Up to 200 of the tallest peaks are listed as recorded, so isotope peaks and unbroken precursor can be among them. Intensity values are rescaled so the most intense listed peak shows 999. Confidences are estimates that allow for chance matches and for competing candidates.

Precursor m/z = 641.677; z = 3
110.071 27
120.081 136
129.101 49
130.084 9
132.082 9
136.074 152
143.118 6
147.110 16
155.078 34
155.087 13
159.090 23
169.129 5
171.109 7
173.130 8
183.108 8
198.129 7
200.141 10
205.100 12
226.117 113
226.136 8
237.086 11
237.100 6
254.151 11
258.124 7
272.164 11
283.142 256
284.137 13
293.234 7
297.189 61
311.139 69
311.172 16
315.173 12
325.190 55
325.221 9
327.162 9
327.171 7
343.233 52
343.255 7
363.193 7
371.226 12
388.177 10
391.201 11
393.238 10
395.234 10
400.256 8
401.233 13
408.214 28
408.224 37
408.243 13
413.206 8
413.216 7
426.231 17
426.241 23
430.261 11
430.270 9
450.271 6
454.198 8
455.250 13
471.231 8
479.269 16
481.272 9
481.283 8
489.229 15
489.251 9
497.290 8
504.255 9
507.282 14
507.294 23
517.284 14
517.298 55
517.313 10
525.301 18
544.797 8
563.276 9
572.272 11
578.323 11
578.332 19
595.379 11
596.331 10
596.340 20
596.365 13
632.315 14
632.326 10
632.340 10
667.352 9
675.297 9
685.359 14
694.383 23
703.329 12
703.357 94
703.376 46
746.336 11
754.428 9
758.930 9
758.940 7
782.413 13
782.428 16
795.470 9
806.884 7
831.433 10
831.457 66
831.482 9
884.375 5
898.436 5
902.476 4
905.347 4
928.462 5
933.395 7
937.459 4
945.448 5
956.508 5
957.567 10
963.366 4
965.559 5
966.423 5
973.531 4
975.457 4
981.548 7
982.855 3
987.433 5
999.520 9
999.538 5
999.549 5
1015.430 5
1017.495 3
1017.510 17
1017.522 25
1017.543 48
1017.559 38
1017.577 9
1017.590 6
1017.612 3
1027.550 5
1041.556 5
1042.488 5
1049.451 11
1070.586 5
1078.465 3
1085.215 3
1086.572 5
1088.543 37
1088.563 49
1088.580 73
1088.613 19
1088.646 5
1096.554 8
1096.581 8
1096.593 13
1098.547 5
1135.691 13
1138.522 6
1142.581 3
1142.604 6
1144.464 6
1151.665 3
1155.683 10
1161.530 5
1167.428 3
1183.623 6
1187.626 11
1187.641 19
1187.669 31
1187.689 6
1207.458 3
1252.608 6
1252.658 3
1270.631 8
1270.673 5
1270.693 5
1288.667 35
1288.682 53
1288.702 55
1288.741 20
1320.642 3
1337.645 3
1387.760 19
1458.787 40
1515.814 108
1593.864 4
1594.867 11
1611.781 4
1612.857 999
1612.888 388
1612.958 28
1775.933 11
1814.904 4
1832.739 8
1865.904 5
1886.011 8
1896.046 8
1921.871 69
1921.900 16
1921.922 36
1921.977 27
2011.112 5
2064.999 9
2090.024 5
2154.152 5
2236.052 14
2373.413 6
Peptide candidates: {"FYPGAVTVAWKADSSPVK": 0.99}
Modifications: none
Elemental formula: C91H135N21O25
Calculated monoisotopic mass: 1921.9938 Da
Cleavages seen: 16 of 17
Order not shown by the fragments: P16-V17
Ions assigned: 120.081 = imm. F; 129.101 = y(1)-H2O; 130.084 = y(1)-NH3; 136.074 = imm. Y; 143.118 = internal-AV-CO; 147.110 = y(1); 155.078 = internal-PG; 159.090 = imm. W; 171.109 = internal-AV; 200.141 = internal-KA; 226.117 = internal-PGA; 254.151 = internal-AVT-H2O; 258.124 = internal-AW; 272.164 = internal-AVT; 283.142 = a(2); 311.139 = b(2); 325.190 = internal-PGAV; 325.221 = y(3)-H2O; 343.233 = y(3); 371.226 = internal-AVTV; 426.231 = internal-PGAVT; 430.261 = y(4); 517.298 = y(5); 525.301 = internal-PGAVTV; 544.797 = y(10)++; 632.326 = y(6); 685.359 = y(7)-H2O; 694.383 = y(13)++; 703.357 = y(7); 831.457 = y(8); 999.520 = y(9)-H2O; 1017.543 = y(9); 1088.580 = y(10); 1187.641 = y(11); 1270.673 = y(12)-H2O; 1288.682 = y(12); 1387.760 = y(13); 1458.787 = y(14); 1515.814 = y(15); 1594.867 = y(16)-H2O; 1612.857 = y(16); 1775.933 = y(17)

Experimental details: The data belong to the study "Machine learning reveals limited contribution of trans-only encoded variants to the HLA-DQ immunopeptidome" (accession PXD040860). The sample derives from Homo sapiens. Experimental condition: run type: fraction series; strain: IHW09061; material: HLA-homozygous B lymphoblastoid cells; medium: RPMI with 15% fetal bovine serum and sodium pyruvate; extract: HLA-DQ-bound peptides (SPVL3 antibody affinity eluate); fraction: RP-HPLC fraction 22. The experiment did not involve protease digestion of the sample. Spectra were acquired on TripleTOF 5600.